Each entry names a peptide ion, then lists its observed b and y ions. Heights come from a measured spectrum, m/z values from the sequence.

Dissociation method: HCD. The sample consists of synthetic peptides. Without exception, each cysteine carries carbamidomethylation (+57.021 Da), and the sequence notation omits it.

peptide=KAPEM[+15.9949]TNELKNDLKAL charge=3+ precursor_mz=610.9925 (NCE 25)
132.1019 / 0.11 (y(1)), 200.1394 / 0.33 (b(2)), 203.1390 / 0.39 (y(2)), 331.2340 / 0.14 (y(3)), 401.2451 / 0.05 (y(7) 2+), 426.2347 / 0.03 (b(4)), 444.3181 / 0.21 (y(4)), 457.7871 / 0.19 (y(8) 2+), 459.2053 / 0.05 (b(8) 2+), 515.7473 / 0.01 (b(9) 2+),
559.3450 / 0.03 (y(5)), 636.8163 / 0.04 (b(11) 2+), 673.3879 / 0.14 (y(6)), 694.3297 / 0.50 (b(12) 2+), 703.3714 / 0.04 (y(12) 2+), 750.8718 / 0.53 (b(13) 2+), 767.8927 / 0.04 (y(13) 2+), 788.3607 / 0.03 (b(7)), 801.4828 / 0.09 (y(7)), 814.9193 / 0.47 (b(14) 2+),
816.4191 / 1.00 (y(14) 2+), 850.4378 / 0.05 (b(15) 2+), 851.9376 / 0.40 (y(15) 2+), 914.5670 / 0.03 (y(8)), 917.4033 / 0.14 (b(8)), 1030.4874 / 0.10 (b(9))

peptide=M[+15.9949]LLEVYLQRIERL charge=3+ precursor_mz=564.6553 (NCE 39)
132.1019 / 0.19 (y(1)), 261.1267 / 0.15 (b(2)), 288.2030 / 0.11 (y(2)), 374.2108 / 0.10 (b(3)), 407.7483 / 0.05 (y(6) 2+), 417.2456 / 0.06 (y(3)), 464.2903 / 0.04 (y(7) 2+), 530.3297 / 0.07 (y(4)), 545.8220 / 0.19 (y(8) 2+), 595.3562 / 0.35 (y(9) 2+),
659.8775 / 1.00 (y(10) 2+), 716.4196 / 0.65 (y(11) 2+), 772.9616 / 0.12 (y(12) 2+)

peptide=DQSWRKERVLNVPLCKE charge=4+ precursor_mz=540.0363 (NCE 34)
148.0604 / 0.25 (y(1)), 244.0928 / 0.08 (b(2)), 276.1554 / 0.13 (y(2)), 323.6651 / 0.34 (y(5) 2+), 436.1860 / 0.22 (y(3)), 471.5846 / 0.10 (b(11) 3+), 495.6133 / 0.07 (y(12) 3+), 504.6074 / 0.02 (b(12) 3+), 536.9584 / 0.01 (b(13) 3+), 543.7756 / 0.01 (b(8) 2+),
549.2701 / 0.12 (y(4)), 614.3475 / 0.01 (y(10) 2+), 638.6841 / 0.18 (y(15) 3+), 646.3229 / 0.43 (y(5)), 649.8518 / 0.10 (b(10) 2+), 678.8688 / 0.02 (y(11) 2+), 706.8733 / 1.00 (b(11) 2+), 742.9163 / 0.25 (y(12) 2+), 756.4075 / 0.21 (b(12) 2+), 801.4002 / 0.01 (b(6)),
861.4759 / 0.05 (b(14) 2+), 930.4428 / 0.01 (b(7))

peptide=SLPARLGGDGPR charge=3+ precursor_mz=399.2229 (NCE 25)
201.1234 / 0.06 (b(2)), 329.1932 / 0.11 (y(3)), 449.7463 / 0.09 (y(9) 2+), 498.2727 / 1.00 (y(10) 2+)

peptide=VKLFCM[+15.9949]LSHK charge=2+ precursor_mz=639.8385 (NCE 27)
147.1128 / 0.14 (y(1)), 228.1707 / 0.67 (b(2)), 284.1717 / 0.19 (y(2)), 341.2547 / 0.27 (b(3)), 371.2037 / 0.14 (y(3)), 469.7148 / 0.04 (y(7) 2+), 484.2878 / 0.04 (y(4)), 488.3231 / 0.08 (b(4)), 526.2568 / 0.30 (y(8) 2+), 566.7857 / 0.09 (b(9) 2+),
590.3043 / 0.54 (y(9) 2+), 631.3232 / 0.64 (y(5)), 648.3538 / 0.04 (b(5)), 791.3539 / 0.33 (y(6)), 795.3892 / 0.03 (b(6)), 908.4733 / 0.03 (b(7)), 938.4222 / 0.60 (y(7)), 995.5052 / 0.11 (b(8)), 1051.5063 / 1.00 (y(8)), 1132.5642 / 0.10 (b(9))

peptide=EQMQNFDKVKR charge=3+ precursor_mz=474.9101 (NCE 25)
175.1190 / 0.05 (y(1)), 258.1085 / 0.08 (b(2)), 265.6923 / 0.09 (y(4) 2+), 303.2139 / 0.03 (y(2)), 323.2057 / 0.04 (y(5) 2+), 396.7400 / 0.11 (y(6) 2+), 402.2823 / 0.03 (y(3)), 453.7614 / 0.54 (y(7) 2+), 517.7907 / 0.47 (y(8) 2+), 530.3773 / 0.03 (y(4)),
583.3110 / 1.00 (y(9) 2+), 645.4042 / 0.02 (y(5)), 647.3403 / 0.02 (y(10) 2+), 906.5156 / 0.02 (y(7))

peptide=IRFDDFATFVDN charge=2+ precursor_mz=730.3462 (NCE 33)
133.0608 / 0.67 (y(1)), 248.0877 / 1.00 (y(2)), 347.1561 / 0.15 (y(3)), 483.7376 / 0.17 (b(8) 2+), 532.2878 / 0.16 (b(4)), 647.3148 / 0.61 (b(5)), 794.3832 / 0.33 (b(6)), 865.4203 / 0.55 (b(7)), 966.4680 / 0.95 (b(8)), 1113.5364 / 0.83 (b(9)),
1212.6047 / 0.30 (b(10)), 1327.6317 / 0.19 (b(11))

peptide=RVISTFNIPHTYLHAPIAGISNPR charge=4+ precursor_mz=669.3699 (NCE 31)
175.1190 / 0.03 (y(1)), 272.1717 / 0.05 (y(2)), 357.6983 / 0.01 (y(7) 2+), 369.2609 / 0.02 (b(3)), 386.2146 / 0.03 (y(3)), 409.7296 / 0.02 (b(7) 2+), 456.2929 / 0.02 (b(4)), 462.7667 / 0.38 (y(9) 2+), 466.2716 / 0.03 (b(8) 2+), 473.2467 / 0.18 (y(4)),
498.2853 / 0.03 (y(10) 2+), 557.3406 / 0.11 (b(5)), 560.6387 / 0.24 (b(14) 3+), 566.8147 / 0.02 (y(11) 2+), 581.9811 / 0.03 (y(16) 3+), 583.3275 / 0.06 (b(10) 2+), 584.3177 / 0.18 (b(15) 3+), 586.3307 / 0.08 (y(5)), 616.6687 / 0.05 (b(16) 3+), 633.8513 / 0.14 (b(11) 2+),
643.3522 / 0.49 (y(6)), 654.3634 / 0.06 (b(17) 3+), 678.0424 / 0.01 (b(18) 3+), 704.4090 / 0.11 (b(6)), 714.3893 / 1.00 (y(7)), 715.3830 / 0.61 (b(12) 2+), 755.4122 / 0.06 (y(14) 2+), 769.4062 / 0.01 (y(21) 3+), 771.9250 / 0.58 (b(13) 2+), 818.4519 / 0.41 (b(7)),
823.9417 / 0.05 (y(15) 2+), 827.4734 / 0.29 (y(8)), 840.4545 / 0.25 (b(14) 2+), 872.4681 / 0.19 (y(16) 2+), 875.9730 / 0.21 (b(15) 2+), 924.5261 / 0.52 (y(9)), 929.0101 / 0.01 (y(17) 2+), 931.5359 / 0.25 (b(8)), 995.5632 / 0.07 (y(10)), 1132.6222 / 0.04 (y(11)),
1165.6477 / 0.02 (b(10)), 1245.7062 / 0.02 (y(12)), 1509.8173 / 0.02 (y(14)), 1542.8428 / 0.03 (b(13))

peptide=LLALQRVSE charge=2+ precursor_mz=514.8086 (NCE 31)
148.0604 / 0.03 (y(1)), 227.1754 / 0.34 (b(2)), 235.0925 / 0.07 (y(2)), 298.2125 / 0.15 (b(3)), 366.2060 / 0.03 (y(6) 2+), 411.2966 / 0.01 (b(4)), 458.2665 / 0.01 (y(8) 2+), 490.2620 / 0.05 (y(4)), 618.3206 / 0.21 (y(5)), 695.4563 / 0.03 (b(6)),
731.4046 / 0.26 (y(6)), 794.5247 / 0.04 (b(7)), 802.4418 / 1.00 (y(7)), 881.5567 / 0.02 (b(8)), 915.5258 / 0.12 (y(8))

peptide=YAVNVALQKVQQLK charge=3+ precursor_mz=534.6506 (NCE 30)
147.1128 / 0.16 (y(1)), 235.1077 / 0.64 (b(2)), 260.1969 / 0.11 (y(2)), 334.1761 / 0.06 (b(3)), 388.2554 / 0.06 (y(3)), 448.2191 / 0.02 (b(4)), 492.8137 / 0.07 (y(8) 2+), 516.3140 / 0.13 (y(4)), 528.3322 / 0.32 (y(9) 2+), 577.8664 / 0.22 (y(10) 2+),
615.3824 / 0.23 (y(5)), 634.8879 / 0.51 (y(11) 2+), 684.4221 / 1.00 (y(12) 2+), 719.9407 / 0.53 (y(13) 2+), 743.4774 / 0.20 (y(6)), 871.5359 / 0.19 (y(7)), 984.6201 / 0.22 (y(8)), 1055.6571 / 0.29 (y(9)), 1154.7256 / 0.03 (y(10)), 1268.7686 / 0.02 (y(11))

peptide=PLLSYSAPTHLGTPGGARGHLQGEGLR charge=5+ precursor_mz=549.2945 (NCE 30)
175.1190 / 0.08 (y(1)), 211.1441 / 1.00 (b(2)), 324.2282 / 0.17 (b(3)), 345.2245 / 0.14 (y(3)), 386.7192 / 0.05 (y(7) 2+), 411.2602 / 0.07 (b(4)), 468.9200 / 0.60 (y(14) 3+), 474.2671 / 0.04 (y(4)), 502.6026 / 0.02 (y(15) 3+), 521.6097 / 0.02 (y(16) 3+),
531.2885 / 0.48 (y(5)), 534.2797 / 0.07 (b(10) 2+), 559.3044 / 0.04 (y(17) 3+), 574.3235 / 0.04 (b(5)), 590.8217 / 0.01 (b(11) 2+), 604.9907 / 0.37 (y(18) 3+), 625.8392 / 0.06 (y(12) 2+), 638.6733 / 0.12 (y(19) 3+), 654.3500 / 0.18 (y(13) 2+), 657.6780 / 0.07 (b(20) 3+),
659.3471 / 0.19 (y(6)), 661.3555 / 0.05 (b(6)), 671.0242 / 0.90 (y(20) 3+), 694.7032 / 0.45 (y(21) 3+), 695.3727 / 0.30 (b(21) 3+), 702.8763 / 0.73 (y(14) 2+), 718.3826 / 0.17 (b(14) 2+), 723.7139 / 0.89 (y(22) 3+), 732.3926 / 0.05 (b(7)), 753.4002 / 0.10 (y(15) 2+),
775.4041 / 0.01 (b(16) 2+), 778.0684 / 0.48 (y(23) 3+), 781.9109 / 0.99 (y(16) 2+), 807.0790 / 0.82 (y(24) 3+), 829.4454 / 0.04 (b(8)), 838.4530 / 0.48 (y(17) 2+), 844.7737 / 0.04 (y(25) 3+), 906.9824 / 0.12 (y(18) 2+), 930.4931 / 0.01 (b(9)), 957.5063 / 0.07 (y(19) 2+),
1006.0327 / 0.19 (y(20) 2+), 1041.5513 / 0.04 (y(21) 2+), 1085.0673 / 0.04 (y(22) 2+)

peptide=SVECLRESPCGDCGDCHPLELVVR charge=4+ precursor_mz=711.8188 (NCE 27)
175.1190 / 0.05 (y(1)), 187.1077 / 0.23 (b(2)), 316.1503 / 0.05 (b(3)), 413.2633 / 0.03 (y(7) 2+), 476.1810 / 0.02 (b(4)), 481.7927 / 0.02 (y(8) 2+), 485.5675 / 0.02 (y(12) 3+), 486.3398 / 0.03 (y(4)), 561.8080 / 0.12 (y(9) 2+), 615.3824 / 0.02 (y(5)),
628.6114 / 0.23 (y(16) 3+), 647.8323 / 0.07 (y(11) 2+), 727.8476 / 0.12 (y(12) 2+), 728.4665 / 0.03 (y(6)), 752.6700 / 0.05 (y(19) 3+), 785.3610 / 0.07 (y(13) 2+), 790.3647 / 0.12 (y(20) 3+), 813.8718 / 0.25 (y(14) 2+), 825.5193 / 0.22 (y(7)), 843.7083 / 0.28 (y(21) 3+),
874.4088 / 0.03 (b(7)), 886.7224 / 1.00 (y(22) 3+), 893.8871 / 0.12 (y(15) 2+), 942.4135 / 0.18 (y(16) 2+), 961.4407 / 0.15 (b(8))

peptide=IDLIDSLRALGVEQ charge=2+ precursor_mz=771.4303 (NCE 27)
147.0764 / 0.87 (y(1)), 229.1183 / 0.37 (b(2)), 276.1190 / 0.67 (y(2)), 342.2024 / 0.85 (b(3)), 375.1874 / 0.09 (y(3)), 432.2089 / 0.28 (y(4)), 455.2864 / 0.11 (b(4)), 545.2930 / 0.08 (y(5)), 570.3134 / 0.10 (b(5)), 584.3402 / 0.07 (b(11) 2+),
600.8328 / 0.02 (y(11) 2+), 616.3301 / 0.09 (y(6)), 633.8745 / 0.06 (b(12) 2+), 657.3454 / 0.14 (b(6)), 770.4294 / 0.06 (b(7)), 772.4312 / 0.52 (y(7)), 885.5153 / 0.25 (y(8)), 926.5306 / 0.17 (b(8)), 972.5472 / 0.40 (y(9)), 997.5677 / 0.16 (b(9)),
1087.5742 / 0.90 (y(10)), 1110.6517 / 0.61 (b(10)), 1167.6732 / 0.32 (b(11)), 1200.6583 / 0.34 (y(11)), 1266.7416 / 1.00 (b(12)), 1313.7423 / 0.14 (y(12)), 1395.7842 / 0.66 (b(13)), 1428.7693 / 0.08 (y(13))